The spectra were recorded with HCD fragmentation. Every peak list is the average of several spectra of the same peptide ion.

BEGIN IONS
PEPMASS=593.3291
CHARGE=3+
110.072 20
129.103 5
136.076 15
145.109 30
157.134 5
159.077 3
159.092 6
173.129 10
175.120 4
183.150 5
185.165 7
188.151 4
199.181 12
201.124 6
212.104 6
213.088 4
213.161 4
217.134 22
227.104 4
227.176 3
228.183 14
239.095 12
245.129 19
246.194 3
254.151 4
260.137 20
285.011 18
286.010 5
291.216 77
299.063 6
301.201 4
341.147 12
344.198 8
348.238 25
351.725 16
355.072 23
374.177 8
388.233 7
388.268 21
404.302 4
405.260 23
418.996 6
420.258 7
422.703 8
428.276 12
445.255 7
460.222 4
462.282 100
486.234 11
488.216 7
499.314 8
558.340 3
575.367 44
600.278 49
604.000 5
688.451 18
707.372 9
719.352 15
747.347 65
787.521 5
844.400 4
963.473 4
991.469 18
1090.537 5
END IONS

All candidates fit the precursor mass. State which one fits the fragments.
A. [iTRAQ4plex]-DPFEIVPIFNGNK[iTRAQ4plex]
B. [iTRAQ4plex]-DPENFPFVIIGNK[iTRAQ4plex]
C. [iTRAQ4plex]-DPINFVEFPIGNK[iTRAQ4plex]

Best fit: B
In terms of matched b and y ions, the counts are 4 for A, 13 for B and 5 for C.

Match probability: 0.99
Peak annotations:
462.282	y3
291.216	y1
747.347	b5
600.278	b4
575.367	y4
145.109	tag ion
405.260	y2
217.134	internal FP-CO
260.137	b1
245.129	internal FP
991.469	b7
688.451	y5
719.352	a5
199.181	internal II-CO
341.147	internal PEN
486.234	b3
344.198	internal PFV
388.233	y2-NH3
185.165	internal VI-CO
445.255	y3-NH3
488.216	internal PENF
1090.537	b8
787.521	y6
227.104	internal PE
963.473	a7
844.400	b6
213.161	internal VI
558.340	y4-NH3
227.176	internal II